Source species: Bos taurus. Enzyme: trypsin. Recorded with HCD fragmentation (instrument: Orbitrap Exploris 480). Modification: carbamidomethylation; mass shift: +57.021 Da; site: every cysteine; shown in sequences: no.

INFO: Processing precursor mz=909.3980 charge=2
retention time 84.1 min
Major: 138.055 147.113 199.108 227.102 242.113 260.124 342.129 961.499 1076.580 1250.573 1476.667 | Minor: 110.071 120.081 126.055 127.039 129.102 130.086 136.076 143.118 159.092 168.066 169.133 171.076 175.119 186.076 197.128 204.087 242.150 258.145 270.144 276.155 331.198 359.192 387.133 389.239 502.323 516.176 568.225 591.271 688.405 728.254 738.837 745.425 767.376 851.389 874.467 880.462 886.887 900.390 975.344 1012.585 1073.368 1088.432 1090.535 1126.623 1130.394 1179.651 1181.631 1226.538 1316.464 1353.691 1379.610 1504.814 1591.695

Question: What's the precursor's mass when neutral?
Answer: The m/z less the proton mass (1.00728), all multiplied by 2, is 1816.781 Da.

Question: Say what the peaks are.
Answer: 147.113 y1, 276.155 y2, 389.239 y3, 502.323 y4, 688.405 y5, 745.425 y6, 874.467 y7, 961.499 y8, 1090.535 y9, 1250.573 y10, 1379.610 y11, 1476.667 y12, 738.837 y12++, 1591.695 y13, 227.102 b2, 342.129 b3, 568.225 b5, 728.254 b6, 1073.368 b9, 1130.394 b10, 1316.464 b11, 129.102 y1-H2O, 130.086 y1-NH3, 258.145 y2-H2O, 199.108 a2, 900.390 precursor-H2O++, 387.133 internal PEC, 516.176 internal PECE, 159.092 imm(W)

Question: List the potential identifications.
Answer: PEDPECESEGWLLEK [firm]

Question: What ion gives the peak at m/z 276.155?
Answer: What appears at m/z 276.155 is y2, namely the last 2 residues (EK), charge 1+.